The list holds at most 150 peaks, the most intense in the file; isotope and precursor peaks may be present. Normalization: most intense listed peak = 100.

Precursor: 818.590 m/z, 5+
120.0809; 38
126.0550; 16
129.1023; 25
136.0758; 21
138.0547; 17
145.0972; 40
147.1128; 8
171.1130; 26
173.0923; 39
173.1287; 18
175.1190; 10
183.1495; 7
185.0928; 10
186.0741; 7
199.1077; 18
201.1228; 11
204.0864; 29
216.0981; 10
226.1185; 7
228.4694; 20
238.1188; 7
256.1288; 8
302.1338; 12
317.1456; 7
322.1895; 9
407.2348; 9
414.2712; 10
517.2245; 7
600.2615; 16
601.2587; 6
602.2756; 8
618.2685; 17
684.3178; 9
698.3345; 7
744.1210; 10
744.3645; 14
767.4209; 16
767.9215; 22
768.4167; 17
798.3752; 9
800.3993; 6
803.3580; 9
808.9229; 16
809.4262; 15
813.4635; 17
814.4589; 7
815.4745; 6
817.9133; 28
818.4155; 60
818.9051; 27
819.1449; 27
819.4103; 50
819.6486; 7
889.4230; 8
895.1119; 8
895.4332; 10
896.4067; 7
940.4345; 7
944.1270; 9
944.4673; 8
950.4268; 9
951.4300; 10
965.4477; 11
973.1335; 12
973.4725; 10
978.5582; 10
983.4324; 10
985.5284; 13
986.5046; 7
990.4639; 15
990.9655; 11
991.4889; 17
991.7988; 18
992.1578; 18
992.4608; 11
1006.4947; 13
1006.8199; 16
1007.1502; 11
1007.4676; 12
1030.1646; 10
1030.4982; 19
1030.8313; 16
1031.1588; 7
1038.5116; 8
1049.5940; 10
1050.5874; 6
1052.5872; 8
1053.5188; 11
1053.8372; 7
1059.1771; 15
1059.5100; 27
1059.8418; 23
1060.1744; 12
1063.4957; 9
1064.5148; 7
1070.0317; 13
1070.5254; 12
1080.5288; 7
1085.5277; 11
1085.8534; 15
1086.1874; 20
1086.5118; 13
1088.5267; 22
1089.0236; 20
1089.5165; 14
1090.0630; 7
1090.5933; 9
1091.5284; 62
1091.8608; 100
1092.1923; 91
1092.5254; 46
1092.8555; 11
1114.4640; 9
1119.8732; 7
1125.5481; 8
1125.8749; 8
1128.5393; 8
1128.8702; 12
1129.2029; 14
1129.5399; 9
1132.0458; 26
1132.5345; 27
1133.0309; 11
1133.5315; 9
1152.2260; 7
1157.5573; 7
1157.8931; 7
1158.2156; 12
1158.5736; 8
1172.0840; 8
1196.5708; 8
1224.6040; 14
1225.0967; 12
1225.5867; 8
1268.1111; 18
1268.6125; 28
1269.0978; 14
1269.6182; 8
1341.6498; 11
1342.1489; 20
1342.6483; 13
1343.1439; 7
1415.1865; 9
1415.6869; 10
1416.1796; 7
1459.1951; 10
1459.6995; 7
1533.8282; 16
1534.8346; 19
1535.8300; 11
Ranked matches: no peptide assigned

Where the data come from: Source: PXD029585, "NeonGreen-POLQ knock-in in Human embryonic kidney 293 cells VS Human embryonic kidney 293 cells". The sample material stems from Homo sapiens. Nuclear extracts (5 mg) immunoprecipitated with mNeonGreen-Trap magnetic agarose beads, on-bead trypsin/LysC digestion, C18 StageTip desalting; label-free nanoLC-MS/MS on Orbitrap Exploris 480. Recorded for this sample: strain: HEK-293T; material: nuclear extract; extract: mNeonGreen-Trap immunoprecipitation. Cleaved with trypsin. Fragmentation by HCD; spectra measured on Orbitrap Exploris 480.